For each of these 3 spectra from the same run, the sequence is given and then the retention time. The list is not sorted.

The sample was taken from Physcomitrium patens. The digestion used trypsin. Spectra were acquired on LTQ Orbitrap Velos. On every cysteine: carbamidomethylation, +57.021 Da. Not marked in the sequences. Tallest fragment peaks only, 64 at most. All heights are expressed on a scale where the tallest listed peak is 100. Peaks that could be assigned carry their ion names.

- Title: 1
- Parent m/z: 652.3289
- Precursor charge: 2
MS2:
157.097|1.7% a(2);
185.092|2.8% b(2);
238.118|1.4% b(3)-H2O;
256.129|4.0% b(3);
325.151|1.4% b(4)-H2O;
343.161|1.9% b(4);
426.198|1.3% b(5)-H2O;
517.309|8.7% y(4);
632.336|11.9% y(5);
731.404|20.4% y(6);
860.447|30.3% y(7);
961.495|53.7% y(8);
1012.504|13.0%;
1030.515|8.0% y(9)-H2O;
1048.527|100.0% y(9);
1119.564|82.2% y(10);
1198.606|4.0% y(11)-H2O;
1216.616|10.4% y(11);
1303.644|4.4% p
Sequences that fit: {"SPASTEVDQLTR": "99%"}
Recorded at 227.5 min

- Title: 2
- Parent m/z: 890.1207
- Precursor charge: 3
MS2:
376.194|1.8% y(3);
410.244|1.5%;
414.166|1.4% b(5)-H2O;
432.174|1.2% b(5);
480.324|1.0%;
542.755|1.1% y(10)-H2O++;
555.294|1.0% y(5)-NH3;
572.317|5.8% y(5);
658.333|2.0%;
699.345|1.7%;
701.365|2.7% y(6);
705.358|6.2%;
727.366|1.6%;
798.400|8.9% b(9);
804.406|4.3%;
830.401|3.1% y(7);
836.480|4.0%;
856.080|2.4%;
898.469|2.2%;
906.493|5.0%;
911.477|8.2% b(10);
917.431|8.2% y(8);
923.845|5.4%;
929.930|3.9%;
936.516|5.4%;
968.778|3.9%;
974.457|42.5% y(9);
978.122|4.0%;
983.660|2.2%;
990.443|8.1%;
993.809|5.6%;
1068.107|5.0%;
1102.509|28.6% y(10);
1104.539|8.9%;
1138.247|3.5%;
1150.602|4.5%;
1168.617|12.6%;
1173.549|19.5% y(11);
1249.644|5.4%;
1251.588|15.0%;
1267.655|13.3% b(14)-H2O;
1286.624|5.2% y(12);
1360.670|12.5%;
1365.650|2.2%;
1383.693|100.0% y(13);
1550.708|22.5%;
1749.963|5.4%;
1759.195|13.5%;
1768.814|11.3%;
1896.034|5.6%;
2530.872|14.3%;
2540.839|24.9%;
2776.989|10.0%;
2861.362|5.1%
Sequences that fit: {"SGSEAPLGVISSTVPLAQGSEEPVSNR": "99%"}
Recorded at 245.6 min

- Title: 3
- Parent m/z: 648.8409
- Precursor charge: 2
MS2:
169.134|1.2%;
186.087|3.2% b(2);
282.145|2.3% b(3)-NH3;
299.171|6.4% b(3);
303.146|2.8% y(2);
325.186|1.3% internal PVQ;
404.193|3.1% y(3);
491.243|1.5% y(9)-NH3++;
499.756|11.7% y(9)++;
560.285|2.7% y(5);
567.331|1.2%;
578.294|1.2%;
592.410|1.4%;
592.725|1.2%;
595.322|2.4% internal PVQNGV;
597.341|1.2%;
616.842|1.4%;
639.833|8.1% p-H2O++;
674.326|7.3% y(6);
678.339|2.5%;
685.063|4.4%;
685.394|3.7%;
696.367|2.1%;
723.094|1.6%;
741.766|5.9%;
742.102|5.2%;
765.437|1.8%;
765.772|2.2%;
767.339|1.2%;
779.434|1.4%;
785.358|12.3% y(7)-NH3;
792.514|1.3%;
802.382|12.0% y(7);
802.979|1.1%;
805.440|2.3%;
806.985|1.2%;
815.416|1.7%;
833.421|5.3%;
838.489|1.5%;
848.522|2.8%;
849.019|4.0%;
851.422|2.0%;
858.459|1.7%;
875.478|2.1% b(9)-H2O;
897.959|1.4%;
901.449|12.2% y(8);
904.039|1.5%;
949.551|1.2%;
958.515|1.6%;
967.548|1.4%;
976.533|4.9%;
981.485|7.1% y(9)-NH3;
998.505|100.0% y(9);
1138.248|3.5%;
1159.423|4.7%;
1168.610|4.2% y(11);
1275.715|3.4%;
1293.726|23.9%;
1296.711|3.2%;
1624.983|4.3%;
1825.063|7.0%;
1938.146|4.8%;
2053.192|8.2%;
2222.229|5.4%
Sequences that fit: {"QGLPVQNGVTHF": "99%"}
Recorded at 174.4 min